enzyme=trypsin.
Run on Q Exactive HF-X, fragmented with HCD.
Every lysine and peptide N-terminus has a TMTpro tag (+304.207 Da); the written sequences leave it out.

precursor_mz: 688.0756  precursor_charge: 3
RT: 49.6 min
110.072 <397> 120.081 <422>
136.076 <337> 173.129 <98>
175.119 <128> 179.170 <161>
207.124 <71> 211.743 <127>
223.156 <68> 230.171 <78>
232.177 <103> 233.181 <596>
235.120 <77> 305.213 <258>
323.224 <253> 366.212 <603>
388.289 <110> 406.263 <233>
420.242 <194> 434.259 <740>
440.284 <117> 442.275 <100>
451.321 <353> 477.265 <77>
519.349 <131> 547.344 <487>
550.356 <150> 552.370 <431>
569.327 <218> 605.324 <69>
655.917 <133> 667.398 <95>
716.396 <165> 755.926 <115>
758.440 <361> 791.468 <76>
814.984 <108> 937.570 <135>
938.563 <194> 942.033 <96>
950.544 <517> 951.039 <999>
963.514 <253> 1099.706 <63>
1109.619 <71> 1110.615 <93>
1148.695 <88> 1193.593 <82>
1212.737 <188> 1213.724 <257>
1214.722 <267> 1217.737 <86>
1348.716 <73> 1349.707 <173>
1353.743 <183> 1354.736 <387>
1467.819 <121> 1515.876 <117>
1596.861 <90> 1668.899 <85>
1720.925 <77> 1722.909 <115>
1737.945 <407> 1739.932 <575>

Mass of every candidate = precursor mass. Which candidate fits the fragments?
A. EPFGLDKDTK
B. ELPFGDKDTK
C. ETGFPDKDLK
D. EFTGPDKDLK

B, i.e. ELPFGDKDTK. For the b and y ions, the match counts are 10 for A, 14 for B, 3 for C and 3 for D.

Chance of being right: 0.99
Assignments:
b1+ 434.259
b2+ 547.344
y2+ 552.370
Imm-F 120.081
y8++ 758.440
y1+ 451.321
y5+ 1214.722
cleaved tag 305.213
b6+ 963.514
a1+ 406.263
y4++ 550.356
a2+ 519.349
y8+ 1515.876
b8++ 755.926
y9++ 814.984
y3+ 667.398
b4+ 791.468
y4+ 1099.706